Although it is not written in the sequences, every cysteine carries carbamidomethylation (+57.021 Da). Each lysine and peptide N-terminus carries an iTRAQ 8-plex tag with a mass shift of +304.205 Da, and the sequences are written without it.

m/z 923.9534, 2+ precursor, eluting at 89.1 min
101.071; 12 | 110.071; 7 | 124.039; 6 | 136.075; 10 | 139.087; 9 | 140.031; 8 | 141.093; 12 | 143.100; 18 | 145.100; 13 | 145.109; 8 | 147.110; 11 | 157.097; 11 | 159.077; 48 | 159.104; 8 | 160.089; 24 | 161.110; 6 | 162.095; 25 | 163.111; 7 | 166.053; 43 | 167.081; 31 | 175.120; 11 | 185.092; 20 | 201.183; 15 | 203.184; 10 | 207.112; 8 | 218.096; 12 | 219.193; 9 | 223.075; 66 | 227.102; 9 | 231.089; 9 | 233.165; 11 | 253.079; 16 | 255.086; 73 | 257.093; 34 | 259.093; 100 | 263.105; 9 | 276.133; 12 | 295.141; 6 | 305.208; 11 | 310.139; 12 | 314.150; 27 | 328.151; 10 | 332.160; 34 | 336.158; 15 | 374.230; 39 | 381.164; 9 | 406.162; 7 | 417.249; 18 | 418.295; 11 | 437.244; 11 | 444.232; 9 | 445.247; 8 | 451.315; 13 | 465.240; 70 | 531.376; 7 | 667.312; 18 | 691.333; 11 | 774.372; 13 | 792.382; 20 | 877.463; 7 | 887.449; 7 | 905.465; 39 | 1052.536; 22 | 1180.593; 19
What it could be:
- CPETLFQPSFIGM(ox) - 99%
PTMs: oxidation on M13
Elemental formula: C76[13C]7H127N18[15N]O24S2
Intensity explained: 42%
Cleavages seen: 9 of 12
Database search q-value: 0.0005
Precursor neutral mass: 1845.892 Da
Order taken from the database: P2-E3, P8-F10
Explained peaks:
101.07,Q immonium
159.08,y(2)-CH4SO
166.05,y(1)
223.08,y(2)
310.14,internal PET-H2O
314.15,internal PSF-H2O
328.15,internal PET
332.16,internal PSF
336.16,y(3)
437.24,a(1)
445.25,internal PSFI
465.24,b(1)
667.31,y(6)
691.33,b(3)
774.37,b(4)-H2O
792.38,b(4)
887.45,b(5)-H2O
905.47,b(5)
1052.54,b(6)
1180.59,b(7)

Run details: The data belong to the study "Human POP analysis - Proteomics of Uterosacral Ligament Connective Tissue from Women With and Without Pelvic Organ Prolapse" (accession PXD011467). The biological material was derived from Homo sapiens. The sample: material: uterosacral ligament connective tissue. Peptides were generated by digestion with trypsin. Spectra were acquired on Q Exactive.